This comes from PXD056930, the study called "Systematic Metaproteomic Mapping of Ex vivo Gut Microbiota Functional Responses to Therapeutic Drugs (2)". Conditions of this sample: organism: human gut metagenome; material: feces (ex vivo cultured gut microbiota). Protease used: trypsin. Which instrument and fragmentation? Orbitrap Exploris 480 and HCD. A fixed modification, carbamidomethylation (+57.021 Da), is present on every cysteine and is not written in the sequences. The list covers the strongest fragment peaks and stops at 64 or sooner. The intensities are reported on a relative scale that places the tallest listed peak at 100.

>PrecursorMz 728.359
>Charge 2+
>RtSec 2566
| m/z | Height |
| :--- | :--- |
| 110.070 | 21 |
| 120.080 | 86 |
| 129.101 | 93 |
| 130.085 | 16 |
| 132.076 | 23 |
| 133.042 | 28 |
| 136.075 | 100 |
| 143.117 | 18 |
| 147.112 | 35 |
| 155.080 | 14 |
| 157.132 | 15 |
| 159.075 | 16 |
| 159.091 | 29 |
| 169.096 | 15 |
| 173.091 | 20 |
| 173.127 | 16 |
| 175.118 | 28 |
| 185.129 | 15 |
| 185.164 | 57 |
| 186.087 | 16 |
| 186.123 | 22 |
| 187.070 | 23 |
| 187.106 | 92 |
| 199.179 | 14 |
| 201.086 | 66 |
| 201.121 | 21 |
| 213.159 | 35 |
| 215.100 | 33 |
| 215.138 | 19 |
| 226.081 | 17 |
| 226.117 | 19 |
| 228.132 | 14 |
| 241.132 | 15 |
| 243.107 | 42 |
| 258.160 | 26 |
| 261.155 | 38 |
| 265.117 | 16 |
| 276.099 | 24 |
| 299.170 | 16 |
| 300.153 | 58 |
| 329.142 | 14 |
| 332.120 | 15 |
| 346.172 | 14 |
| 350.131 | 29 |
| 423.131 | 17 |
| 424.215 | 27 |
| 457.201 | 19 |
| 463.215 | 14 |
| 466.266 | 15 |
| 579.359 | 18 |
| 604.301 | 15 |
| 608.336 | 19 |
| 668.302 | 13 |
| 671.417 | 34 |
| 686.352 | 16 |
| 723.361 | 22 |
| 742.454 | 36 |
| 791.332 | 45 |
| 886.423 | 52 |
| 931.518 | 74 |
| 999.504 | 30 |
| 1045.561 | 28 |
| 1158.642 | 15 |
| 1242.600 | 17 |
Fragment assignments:
y1 +K 147.11
y2 +N 261.16
y3 +Y 424.22
y5 +AL 608.34
y6 +D 723.36
y7 +Y 886.42
y8 +L 999.50
b2 +DV 215.10
b3 +N 329.14
b4 +Q 457.20
y1-H2O 129.10
y1-NH3 130.09
a2 187.11
int DAL 300.15
int YDA 350.13
int LYDA 463.22
imm Y 136.08
Top hit: DVNQLYDALYNK
Confidence: 99%
Molecular formula: C65H98N16O22; Monoisotopic mass: 1454.7042 Da; Share of listed intensity explained: 37%; Backbone bonds with an ion: 9 of 11; Observed mass: 1454.703 Da; Termini: one end was not made by the enzyme; Order not fixed by the main ion series: D1-V2, A8-L9